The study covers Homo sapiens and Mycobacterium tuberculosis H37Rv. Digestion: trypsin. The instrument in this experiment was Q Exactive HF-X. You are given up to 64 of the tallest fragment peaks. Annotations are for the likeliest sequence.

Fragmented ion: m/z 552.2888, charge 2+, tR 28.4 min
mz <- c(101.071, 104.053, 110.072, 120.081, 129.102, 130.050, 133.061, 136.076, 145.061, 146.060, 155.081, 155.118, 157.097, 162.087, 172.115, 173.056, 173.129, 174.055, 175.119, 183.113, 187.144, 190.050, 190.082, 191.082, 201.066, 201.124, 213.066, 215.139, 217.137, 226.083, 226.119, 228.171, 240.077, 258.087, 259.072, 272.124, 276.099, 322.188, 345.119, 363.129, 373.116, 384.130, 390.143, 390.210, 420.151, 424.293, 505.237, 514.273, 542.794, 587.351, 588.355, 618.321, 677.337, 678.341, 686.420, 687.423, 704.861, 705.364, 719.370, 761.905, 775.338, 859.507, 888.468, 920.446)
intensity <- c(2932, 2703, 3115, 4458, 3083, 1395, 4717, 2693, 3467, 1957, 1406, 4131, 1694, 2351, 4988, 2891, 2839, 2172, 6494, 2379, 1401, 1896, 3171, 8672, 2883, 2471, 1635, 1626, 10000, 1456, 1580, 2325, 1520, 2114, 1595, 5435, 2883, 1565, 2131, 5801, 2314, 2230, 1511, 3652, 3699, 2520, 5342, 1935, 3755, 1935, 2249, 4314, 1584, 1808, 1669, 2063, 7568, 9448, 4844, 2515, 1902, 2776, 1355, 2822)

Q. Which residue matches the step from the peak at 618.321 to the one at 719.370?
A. The observed gap, 101.049, agrees with the residue mass of threonine (T), 101.048.

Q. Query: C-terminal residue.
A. That is arginine (R).

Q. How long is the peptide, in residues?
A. 11 residues in total.

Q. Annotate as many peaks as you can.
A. y_1 +R = 175.119, y_4 +GAS = 390.210, y_5 +D = 505.237, y_6 +L = 618.321, y_7 +T = 719.370, b_2 +VG = 157.097, b_3 +D = 272.124, a_2 = 129.102

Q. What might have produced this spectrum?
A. VGDLTLDGASR 99%

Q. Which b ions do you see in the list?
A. b2 and b3.